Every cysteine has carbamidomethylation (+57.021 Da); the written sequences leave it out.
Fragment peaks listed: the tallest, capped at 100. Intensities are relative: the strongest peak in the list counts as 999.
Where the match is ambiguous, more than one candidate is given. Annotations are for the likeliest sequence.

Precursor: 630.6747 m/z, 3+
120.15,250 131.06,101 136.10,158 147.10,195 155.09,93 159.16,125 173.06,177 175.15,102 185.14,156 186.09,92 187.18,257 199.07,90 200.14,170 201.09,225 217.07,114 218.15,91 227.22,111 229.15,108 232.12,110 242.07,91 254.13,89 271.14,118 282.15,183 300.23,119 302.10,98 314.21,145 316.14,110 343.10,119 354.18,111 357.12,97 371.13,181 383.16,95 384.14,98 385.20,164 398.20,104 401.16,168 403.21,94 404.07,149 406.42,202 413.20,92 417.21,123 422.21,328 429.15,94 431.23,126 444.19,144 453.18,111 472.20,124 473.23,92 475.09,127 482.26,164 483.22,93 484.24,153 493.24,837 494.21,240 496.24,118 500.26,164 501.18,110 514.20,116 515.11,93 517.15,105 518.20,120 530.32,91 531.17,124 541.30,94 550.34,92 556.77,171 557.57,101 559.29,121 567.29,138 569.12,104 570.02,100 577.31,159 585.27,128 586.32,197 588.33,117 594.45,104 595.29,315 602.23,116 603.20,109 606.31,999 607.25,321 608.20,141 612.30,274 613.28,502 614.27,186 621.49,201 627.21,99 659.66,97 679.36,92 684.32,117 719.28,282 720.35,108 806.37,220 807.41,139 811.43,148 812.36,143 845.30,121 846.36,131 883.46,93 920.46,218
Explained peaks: 175.15 is y1; 232.12 is y2; 282.15 is b3-H2O; 300.23 is b3; 371.13 is b4; 422.21 is y3; 482.26 is b5-H2O; 493.24 is y4; 494.21 is y4 isotope; 500.26 is b5; 586.32 is b12²⁺; 588.33 is y5-H2O; 606.31 is y5; 607.25 is y5 isotope; 613.28 is b6; 614.27 is b6 isotope; 684.32 is b7; 806.37 is y7; 807.41 is y7 isotope; 883.46 is b9; 920.46 is y8
Top hit: VSIAELAQASNSLIAW[+3.9949]GR [probable]
PTMs: oxidation to kynurenine on W16; Elemental formula: C82H136N24O27; Monoisotopic mass: 1889.0007 Da; Matched intensity: 35%; Backbone bonds with an ion: 14 of 17; Neutral mass: 1889.002 Da; Order not fixed by the main ion series: V1-I3, Q8-A9

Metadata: Digestion was done with trypsin. Note that fragmentation was by HCD. Fragment masses are of low resolution, good to about 0.5 m/z.